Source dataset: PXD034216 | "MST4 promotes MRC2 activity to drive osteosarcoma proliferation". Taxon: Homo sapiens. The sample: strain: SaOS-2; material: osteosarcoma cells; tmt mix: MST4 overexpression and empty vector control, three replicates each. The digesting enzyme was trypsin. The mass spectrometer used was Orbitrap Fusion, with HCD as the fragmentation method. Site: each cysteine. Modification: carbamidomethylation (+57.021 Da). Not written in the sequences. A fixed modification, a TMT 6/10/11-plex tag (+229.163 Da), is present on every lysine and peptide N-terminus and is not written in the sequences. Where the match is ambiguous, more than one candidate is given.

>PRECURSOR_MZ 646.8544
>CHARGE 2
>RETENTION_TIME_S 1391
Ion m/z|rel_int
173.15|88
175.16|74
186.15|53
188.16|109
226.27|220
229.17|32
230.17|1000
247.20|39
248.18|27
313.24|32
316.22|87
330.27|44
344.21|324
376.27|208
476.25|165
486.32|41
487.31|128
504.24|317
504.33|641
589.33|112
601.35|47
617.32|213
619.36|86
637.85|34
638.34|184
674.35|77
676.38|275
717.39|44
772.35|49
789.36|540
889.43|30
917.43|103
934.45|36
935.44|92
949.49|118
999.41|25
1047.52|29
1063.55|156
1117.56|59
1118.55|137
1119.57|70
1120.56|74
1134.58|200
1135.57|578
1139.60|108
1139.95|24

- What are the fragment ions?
  230.17: intact tag, 316.22: a1, 344.21: b1, 376.27: y1, 476.25: a2, 487.31: y2-17, 504.24: b2, 504.33: y2, 589.33: a3, 601.35: y3-18, 617.32: b3, 619.36: y3, 637.85: prec-18^2, 638.34: prec-17^2, 674.35: b4, 676.38: y4, 772.35: b5-17, 889.43: a6, 917.43: b6, 949.49: y6

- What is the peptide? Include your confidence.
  {"NCLGDQK": "99%"}

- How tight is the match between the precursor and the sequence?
  Calc. m/z 646.8553, error -1.4 ppm.